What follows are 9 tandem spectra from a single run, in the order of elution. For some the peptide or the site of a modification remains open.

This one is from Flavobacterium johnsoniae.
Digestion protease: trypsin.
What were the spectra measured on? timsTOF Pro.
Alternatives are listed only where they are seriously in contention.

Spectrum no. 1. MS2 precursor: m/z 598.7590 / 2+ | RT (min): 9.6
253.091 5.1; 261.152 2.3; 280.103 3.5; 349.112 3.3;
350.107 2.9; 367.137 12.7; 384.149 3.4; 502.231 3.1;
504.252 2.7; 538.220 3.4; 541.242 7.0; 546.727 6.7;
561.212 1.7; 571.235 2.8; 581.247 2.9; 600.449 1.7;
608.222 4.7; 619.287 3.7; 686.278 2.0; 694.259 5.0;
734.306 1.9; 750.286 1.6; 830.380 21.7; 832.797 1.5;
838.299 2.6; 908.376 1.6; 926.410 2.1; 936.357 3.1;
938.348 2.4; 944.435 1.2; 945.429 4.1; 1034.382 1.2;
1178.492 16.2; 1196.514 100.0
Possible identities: {"DHNPNN(deam)GWNK": "probable"}
Modifications: deamidation on N6; Calculated mass: 1195.5006 Da; Error: +2.3 ppm; Measured neutral mass: 1195.503 Da
Identified fragments: 1196.514 is p; 830.380 is y7; 367.137 is b3; 541.242 is y9++; 253.091 is b2; 619.287 is y5; 384.149 is internal PNN(deam)G; 936.357 is b8; 350.107 is b3-NH3; 504.252 is y4; 261.152 is y2; 561.212 is b5-NH3; 750.286 is b7; 944.435 is y8

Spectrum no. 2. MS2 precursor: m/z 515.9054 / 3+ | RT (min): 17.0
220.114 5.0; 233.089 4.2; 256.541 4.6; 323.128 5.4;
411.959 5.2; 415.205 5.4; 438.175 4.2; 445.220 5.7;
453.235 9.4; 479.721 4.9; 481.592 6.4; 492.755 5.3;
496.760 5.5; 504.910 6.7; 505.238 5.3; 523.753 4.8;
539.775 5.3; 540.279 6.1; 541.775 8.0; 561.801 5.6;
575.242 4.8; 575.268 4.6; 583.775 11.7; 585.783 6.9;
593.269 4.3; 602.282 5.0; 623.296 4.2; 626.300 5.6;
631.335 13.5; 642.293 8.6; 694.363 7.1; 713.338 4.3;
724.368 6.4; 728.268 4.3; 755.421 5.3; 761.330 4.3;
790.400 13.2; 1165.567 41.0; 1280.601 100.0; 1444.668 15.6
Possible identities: {"TYDSSSPNFTN(deam)RR": "unlikely", "TYDSSSPNFTNRR via the M+1 peak": "unlikely", "TYDSSSPN(deam)FTNRR": "unlikely"}
Measured neutral mass: 1544.694 Da
Identified fragments (best match): 1444.668 is y12; 790.400 is y6-H2O; 583.775 is y10++; 453.235 is y7++; 694.363 is y5; 575.268 is y10-NH3++

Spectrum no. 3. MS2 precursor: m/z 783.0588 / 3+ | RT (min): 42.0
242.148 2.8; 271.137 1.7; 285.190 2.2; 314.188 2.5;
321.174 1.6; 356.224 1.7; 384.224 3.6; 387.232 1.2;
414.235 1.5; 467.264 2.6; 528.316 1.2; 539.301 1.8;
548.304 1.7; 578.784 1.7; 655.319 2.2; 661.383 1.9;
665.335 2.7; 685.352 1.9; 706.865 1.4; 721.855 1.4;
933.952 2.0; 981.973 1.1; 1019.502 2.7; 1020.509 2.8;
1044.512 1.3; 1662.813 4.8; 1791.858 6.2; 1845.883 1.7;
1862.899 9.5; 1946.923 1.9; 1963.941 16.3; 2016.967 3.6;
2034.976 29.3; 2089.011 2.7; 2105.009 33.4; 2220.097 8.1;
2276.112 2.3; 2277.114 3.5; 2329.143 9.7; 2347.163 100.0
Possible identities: {"AGLAATAESYKQHNQ(deam)DLINSSK": "probable", "AGLAATAESYKQHN(deam)QDLINSSK": "unlikely"}
Modifications: deamidation on Q15; Calculated mass: 2346.1452 Da; Error: +4.0 ppm; Measured neutral mass: 2346.155 Da
Identified fragments (best match): 2347.163 is p; 2034.976 is y18; 1963.941 is y17; 1862.899 is y16; 1791.858 is y15; 1662.813 is y14; 384.224 is b5; 2016.967 is y18-H2O; 2277.114 is y21 isotope; 1020.509 is y9 isotope; 242.148 is b3; 2089.011 is y19-NH3; 1019.502 is y9; 467.264 is b6-H2O; 2276.112 is y21; 661.383 is y6; 1946.923 is y17-NH3; 685.352 is b8; 1845.883 is y16-NH3; 548.304 is y5; 578.784 is y10++; 321.174 is y3; 721.855 is b14++; 706.865 is y12++; 1044.512 is y19-H2O++

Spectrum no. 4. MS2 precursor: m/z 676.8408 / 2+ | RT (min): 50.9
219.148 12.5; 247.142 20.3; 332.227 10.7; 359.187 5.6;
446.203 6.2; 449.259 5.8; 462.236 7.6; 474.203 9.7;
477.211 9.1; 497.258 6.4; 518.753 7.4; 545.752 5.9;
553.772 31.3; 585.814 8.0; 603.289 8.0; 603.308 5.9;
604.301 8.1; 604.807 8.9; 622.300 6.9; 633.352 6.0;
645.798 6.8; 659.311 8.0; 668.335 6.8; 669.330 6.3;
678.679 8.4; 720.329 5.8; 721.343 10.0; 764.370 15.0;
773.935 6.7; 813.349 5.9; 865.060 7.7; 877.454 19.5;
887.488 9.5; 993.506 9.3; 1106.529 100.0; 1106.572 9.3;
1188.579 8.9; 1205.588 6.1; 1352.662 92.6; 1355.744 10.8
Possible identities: {"FVNN(deam)LMWDGKK": "likely", "FVN(deam)NLMWDGKK": "unlikely"}
Measured neutral mass: 1351.667 Da
Identified fragments (best match): 1106.529 is y9; 1352.662 is p; 553.772 is y9++; 247.142 is b2; 877.454 is y7; 764.370 is y6; 219.148 is a2; 332.227 is y3; 1205.588 is y10; 720.329 is b6

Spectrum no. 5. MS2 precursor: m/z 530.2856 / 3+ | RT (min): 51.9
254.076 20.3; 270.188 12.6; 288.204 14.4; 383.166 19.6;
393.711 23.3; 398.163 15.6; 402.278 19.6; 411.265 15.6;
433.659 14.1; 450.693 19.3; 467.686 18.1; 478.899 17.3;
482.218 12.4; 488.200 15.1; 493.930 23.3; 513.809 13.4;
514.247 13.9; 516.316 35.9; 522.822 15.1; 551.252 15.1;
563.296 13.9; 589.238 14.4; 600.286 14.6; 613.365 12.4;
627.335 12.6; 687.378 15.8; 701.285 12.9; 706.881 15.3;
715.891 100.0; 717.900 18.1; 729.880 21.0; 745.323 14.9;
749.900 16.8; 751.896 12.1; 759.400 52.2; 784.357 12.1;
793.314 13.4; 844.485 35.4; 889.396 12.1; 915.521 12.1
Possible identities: {"ASGTNDKAGSALN(deam)LLR": "probable"}
Modifications: deamidation on N13; Calculated mass: 1587.8216 Da; Error: +8.4 ppm; Measured neutral mass: 1587.835 Da
Identified fragments: 715.891 is y14++; 759.400 is y15++; 516.316 is y4; 844.485 is y8; 687.378 is y13++; 706.881 is y14-H2O++; 288.204 is y2; 513.809 is y10-NH3++; 784.357 is b9-H2O; 889.396 is b10; 915.521 is y9

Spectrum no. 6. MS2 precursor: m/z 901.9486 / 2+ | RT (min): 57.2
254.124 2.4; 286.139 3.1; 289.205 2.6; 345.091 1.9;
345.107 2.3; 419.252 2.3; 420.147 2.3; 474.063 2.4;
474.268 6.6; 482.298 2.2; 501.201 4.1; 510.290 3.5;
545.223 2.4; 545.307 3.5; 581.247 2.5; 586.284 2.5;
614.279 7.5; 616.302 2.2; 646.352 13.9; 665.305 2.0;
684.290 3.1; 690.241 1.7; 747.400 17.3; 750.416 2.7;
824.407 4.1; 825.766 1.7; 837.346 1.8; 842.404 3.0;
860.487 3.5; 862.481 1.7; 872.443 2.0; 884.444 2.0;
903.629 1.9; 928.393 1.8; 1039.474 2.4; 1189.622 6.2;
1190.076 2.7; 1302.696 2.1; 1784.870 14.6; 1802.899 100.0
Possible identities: {"GVN(deam)NDISNQLTTAGELR": "possible", "GVNN(deam)DISNQLTTAGELR": "possible"}
Measured neutral mass: 1801.883 Da
Identified fragments (best match): 1802.899 is p; 747.400 is y7; 646.352 is y6; 614.279 is b6; 474.268 is y4; 1189.622 is y11; 501.201 is b5; 545.307 is y5; 860.487 is y8; 684.290 is b7-NH3; 586.284 is a6; 1039.474 is b10-NH3; 345.107 is internal N(deam)ND; 1302.696 is y12

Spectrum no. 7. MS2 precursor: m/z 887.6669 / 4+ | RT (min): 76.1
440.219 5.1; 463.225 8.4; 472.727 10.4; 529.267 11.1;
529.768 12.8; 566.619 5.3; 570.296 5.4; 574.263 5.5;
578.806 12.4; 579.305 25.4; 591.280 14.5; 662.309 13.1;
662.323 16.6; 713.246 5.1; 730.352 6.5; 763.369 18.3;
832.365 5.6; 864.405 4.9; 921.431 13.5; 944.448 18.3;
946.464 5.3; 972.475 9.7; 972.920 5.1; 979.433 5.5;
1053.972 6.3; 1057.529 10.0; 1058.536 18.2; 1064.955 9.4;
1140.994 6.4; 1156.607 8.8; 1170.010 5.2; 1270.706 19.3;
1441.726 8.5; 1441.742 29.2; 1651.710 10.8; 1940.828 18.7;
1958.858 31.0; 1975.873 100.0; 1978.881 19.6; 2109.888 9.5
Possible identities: {"AIGQSNEMLIVIDGMPINN(deam)GNNTNDGTTAQSSGGR": "possible", "AIGQSNEMLIVIDGMPINNGNN(deam)TNDGTTAQSSGGR": "unlikely", "AIGQSNEMLIVIDGMPINNGN(deam)NTNDGTTAQSSGGR": "unlikely", "AIGQSNEMLIVIDGMPINNGNNTN(deam)DGTTAQSSGGR": "unlikely"}
Measured neutral mass: 3546.638 Da
Identified fragments (best match): 1975.873 is y20; 1958.858 is y20-NH3; 1441.742 is b14; 763.369 is y8; 944.448 is b9; 662.323 is y7; 591.280 is y6; 921.431 is y10; 1651.710 is y17; 1057.529 is b10; 1156.607 is b11; 463.225 is y5; 1053.972 is y21++; 979.433 is y20-H2O++; 574.263 is y6-NH3; 440.219 is b5-NH3; 864.405 is y9

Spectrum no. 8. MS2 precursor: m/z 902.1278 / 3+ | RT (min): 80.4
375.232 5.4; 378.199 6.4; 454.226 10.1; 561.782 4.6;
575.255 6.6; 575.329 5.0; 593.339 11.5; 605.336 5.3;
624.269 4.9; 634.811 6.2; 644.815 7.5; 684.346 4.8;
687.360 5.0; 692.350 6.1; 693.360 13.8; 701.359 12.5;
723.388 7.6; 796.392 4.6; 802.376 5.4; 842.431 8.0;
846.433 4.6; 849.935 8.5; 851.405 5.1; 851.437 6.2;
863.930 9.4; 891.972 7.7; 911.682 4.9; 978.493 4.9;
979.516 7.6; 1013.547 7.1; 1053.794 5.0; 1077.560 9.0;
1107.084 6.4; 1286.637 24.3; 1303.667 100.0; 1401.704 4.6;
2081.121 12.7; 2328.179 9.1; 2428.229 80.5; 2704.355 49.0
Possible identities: {"YITDMGGIAVTPS(-h2o)IPEVQQEFASLR": "unlikely", "YITDMGGIAVT(-h2o)PSIPEVQQEFASLR": "unlikely"}
Measured neutral mass: 2703.362 Da
Identified fragments (best match): 1303.667 is y11; 2428.229 is y23; 2704.355 is p; 1286.637 is y11-NH3; 2081.121 is y20; 593.339 is y5; 454.226 is internal PEVQ; 1077.560 is y9; 842.431 is y15++; 891.972 is y16++; 378.199 is b3; 375.232 is y3; 851.405 is b8; 575.329 is y5-H2O; 624.269 is b5; 978.493 is y8; 1401.704 is b14

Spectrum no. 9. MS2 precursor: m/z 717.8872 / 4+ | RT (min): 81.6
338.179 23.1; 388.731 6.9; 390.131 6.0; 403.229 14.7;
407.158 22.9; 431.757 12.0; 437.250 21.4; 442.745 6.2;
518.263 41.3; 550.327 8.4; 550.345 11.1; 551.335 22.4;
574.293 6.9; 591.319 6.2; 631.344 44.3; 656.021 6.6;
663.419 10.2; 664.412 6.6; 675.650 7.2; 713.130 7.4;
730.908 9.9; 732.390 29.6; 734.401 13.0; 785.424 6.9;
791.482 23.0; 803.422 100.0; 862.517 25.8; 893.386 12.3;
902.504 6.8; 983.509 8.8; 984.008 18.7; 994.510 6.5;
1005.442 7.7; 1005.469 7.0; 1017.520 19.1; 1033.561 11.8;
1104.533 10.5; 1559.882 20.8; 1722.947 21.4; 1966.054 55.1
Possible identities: {"THVVIIQAVLDRDVYQDVATIDVER via the M+1 peak": "likely", "THVVIIQAVLDRDVYQ(deam)DVATIDVER": "unlikely"}
Measured neutral mass: 2867.520 Da (M+1 peak)
Identified fragments (best match): 803.422 is y7; 1966.054 is b17; 631.344 is y5; 518.263 is y4; 732.390 is y6; 862.517 is b8; 338.179 is b3; 791.482 is b7; 407.158 is internal YQD; 551.335 is b5 isotope; 437.250 is b4; 1722.947 is b15; 1559.882 is b14; 1017.520 is y9; 984.008 is b17++ isotope; 403.229 is y3; 431.757 is b8++; 663.419 is b6; 730.908 is b13++; 983.509 is b17++; 550.327 is b5; 713.130 is p-H2O++++; 785.424 is y7-H2O; 902.504 is y8; 656.021 is b17+++; 994.510 is y17-H2O++; 442.745 is y8-H2O++